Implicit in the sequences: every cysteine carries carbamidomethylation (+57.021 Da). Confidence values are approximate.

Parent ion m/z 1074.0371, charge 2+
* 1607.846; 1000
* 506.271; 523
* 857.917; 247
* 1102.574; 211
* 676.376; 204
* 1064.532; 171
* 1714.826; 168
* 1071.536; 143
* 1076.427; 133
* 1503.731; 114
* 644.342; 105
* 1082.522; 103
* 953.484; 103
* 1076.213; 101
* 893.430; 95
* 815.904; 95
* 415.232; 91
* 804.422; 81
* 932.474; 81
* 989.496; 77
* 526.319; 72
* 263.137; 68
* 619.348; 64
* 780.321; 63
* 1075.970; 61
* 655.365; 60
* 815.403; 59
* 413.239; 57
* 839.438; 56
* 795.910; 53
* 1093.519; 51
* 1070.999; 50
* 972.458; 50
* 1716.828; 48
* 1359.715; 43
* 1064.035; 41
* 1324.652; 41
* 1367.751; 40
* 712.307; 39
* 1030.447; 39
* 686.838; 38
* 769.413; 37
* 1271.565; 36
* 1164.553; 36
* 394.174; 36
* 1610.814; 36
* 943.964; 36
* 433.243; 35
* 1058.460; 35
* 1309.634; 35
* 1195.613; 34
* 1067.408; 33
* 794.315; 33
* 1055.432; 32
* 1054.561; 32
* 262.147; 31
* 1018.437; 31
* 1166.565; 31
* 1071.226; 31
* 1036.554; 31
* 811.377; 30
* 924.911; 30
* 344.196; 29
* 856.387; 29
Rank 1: FLTAPNPELASLIEQECSK
Certainty: strong
Modified residues: only the fixed ones; Calculated mass: 2146.0616 Da; Share of listed intensity explained: 21%; Bonds covered: 8 of 18; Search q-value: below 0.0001; Observed mass: 2146.060 Da
Labelled peaks:
344.196 b3-H2O
394.174 y3
415.232 b4-H2O
433.243 b4
644.342 b6
780.321 y6
857.917 y15++
893.430 y16++
943.964 y17++
1036.554 b10-H2O
1054.561 b10
1093.519 y9
1164.553 y10
1367.751 b13
1503.731 y13
1714.826 y15

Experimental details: Sample source (organism): Arabidopsis thaliana. Recorded for this sample: extract: IgG bead affinity purification, in-gel tryptic digest. Cleavage enzyme: trypsin. What were the spectra measured on? maXis.